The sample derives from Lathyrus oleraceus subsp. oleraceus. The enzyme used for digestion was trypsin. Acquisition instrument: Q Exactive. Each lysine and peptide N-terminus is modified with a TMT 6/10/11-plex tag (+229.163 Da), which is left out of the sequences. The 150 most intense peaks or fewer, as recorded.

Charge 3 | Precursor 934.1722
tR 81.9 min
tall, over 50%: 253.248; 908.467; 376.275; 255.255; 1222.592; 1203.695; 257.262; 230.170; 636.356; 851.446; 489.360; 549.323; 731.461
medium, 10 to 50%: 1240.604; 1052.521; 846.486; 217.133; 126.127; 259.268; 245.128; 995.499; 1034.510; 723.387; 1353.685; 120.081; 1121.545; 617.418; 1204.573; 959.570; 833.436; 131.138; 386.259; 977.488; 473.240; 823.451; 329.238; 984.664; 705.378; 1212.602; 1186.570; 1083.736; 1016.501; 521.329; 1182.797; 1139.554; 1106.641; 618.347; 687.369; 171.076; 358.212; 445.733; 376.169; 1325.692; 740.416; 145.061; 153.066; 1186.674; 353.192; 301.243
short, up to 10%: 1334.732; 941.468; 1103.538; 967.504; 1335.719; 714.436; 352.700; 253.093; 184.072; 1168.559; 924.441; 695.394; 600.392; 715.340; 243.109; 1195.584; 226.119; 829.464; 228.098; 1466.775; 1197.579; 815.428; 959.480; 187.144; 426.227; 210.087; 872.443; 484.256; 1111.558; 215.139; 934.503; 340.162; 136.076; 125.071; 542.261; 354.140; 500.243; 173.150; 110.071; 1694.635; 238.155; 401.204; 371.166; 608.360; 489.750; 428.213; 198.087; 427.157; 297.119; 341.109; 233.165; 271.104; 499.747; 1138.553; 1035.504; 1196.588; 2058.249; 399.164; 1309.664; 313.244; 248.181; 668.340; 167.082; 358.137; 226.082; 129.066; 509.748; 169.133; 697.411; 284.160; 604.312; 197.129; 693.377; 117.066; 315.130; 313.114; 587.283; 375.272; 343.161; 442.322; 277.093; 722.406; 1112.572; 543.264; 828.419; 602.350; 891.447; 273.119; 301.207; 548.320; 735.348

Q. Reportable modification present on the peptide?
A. No, there is none to report.

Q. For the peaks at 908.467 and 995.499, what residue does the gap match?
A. The gap amounts to 87.032; the matching residue is serine (S) at residue mass 87.032.

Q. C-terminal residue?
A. The residue is lysine (K).

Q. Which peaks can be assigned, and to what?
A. 117.066: int(GS-CO), 120.081: F immonium, 126.127: reporter, 131.138: reporter, 136.076: Y immonium, 145.061: int(GS), 187.144: int(TL-CO), 197.129: int(TL-H2O), 215.139: int(TL), 217.133: int(PF-CO), 230.170: whole tag, 243.109: int(NQ), 245.128: int(PF), 273.119: int(SQG), 301.243: a1, 329.238: b1, 343.161: int(LDN), 358.137: int(DNQ), 358.212: int(PFL), 376.169: int(MPF), 376.275: y1, 386.259: b2, 473.240: int(PFLD), 489.360: y2, 521.329: a3, 549.323: b3, 587.283: int(PFLDN), 600.392: y3-NH3, 602.350: y8++, 608.360: a4, 617.418: y3, 618.347: b4-H2O, 636.356: b4, 695.394: a5, 705.378: b5-H2O, 714.436: y4-NH3, 715.340: int(PFLDNQ), 723.387: b5, 731.461: y4, 823.451: a6, 829.464: y5-NH3, 833.436: b6-H2O, 846.486: y5, 851.446: b6, 891.447: b7-NH3, 908.467: b7, 959.570: y6, 967.504: a8, 977.488: b8-H2O, 995.499: b8, 1034.510: b9-H2O, 1035.504: b9-H2O iso1, 1052.521: b9, 1106.641: y7, 1111.558: a10, 1121.545: b10-H2O, 1139.554: b10, 1186.674: y8-NH3, 1203.695: y8, 1212.602: a11, 1222.592: b11-H2O, 1240.604: b11, 1325.692: a12, 1334.732: y9, 1353.685: b12, 1466.775: b13

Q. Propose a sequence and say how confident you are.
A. VGYSSQGSGSTLIMPFLDNQLK
Est. probability: 99%